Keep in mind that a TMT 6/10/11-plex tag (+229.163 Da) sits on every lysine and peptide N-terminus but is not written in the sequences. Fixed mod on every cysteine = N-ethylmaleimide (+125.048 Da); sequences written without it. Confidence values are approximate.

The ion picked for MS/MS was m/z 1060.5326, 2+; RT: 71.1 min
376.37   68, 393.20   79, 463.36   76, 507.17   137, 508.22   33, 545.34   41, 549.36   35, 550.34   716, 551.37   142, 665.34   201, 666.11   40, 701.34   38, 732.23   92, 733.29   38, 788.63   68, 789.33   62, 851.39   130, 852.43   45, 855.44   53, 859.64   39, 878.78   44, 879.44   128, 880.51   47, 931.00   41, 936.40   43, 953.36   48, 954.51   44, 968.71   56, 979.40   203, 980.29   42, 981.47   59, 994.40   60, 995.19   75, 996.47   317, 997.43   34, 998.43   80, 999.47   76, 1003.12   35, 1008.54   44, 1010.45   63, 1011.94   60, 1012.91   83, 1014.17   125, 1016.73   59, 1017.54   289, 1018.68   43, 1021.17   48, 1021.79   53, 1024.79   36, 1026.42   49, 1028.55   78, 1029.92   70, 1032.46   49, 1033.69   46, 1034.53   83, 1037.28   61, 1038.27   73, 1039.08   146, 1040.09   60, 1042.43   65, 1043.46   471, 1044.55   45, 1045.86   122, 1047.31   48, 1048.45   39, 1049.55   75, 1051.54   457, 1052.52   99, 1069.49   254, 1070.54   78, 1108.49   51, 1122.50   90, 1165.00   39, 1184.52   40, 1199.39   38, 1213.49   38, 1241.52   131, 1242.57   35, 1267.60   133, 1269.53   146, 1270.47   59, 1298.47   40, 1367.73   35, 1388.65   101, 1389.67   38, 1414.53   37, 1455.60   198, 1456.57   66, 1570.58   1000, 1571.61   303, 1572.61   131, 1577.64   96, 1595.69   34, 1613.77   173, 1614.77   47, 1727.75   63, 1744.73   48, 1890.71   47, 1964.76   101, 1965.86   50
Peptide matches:
1) YDPQFGDAFWNSSK, 75%
2) YNPQFGDAFWNSSK at M+1, 20%
More than one peptide fits the precursor and some of the fragments.
Neutral mass: 2119.051 Da
Assignments (first sequence): y1+ +K = 376.37, y2+ +S = 463.36, y3+ +S = 550.34, b1+ +Y = 393.20, b11+ = 1570.58, b13+ +SS = 1744.73, y6-H2O+ = 979.40, y12-NH3+ = 1595.69, b7-H2O+ = 1034.53, parent-H2O++ = 1051.54, y3+ iso1 = 551.37, y6-H2O+ iso1 = 980.29, b11+ iso1 = 1571.61

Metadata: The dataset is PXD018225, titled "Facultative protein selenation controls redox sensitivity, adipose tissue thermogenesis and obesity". Sample origin: Mus musculus. Digestion: trypsin. How were the spectra acquired? On LTQ Orbitrap Velos, using CID. Expect fragment mass errors of up to 0.5 m/z.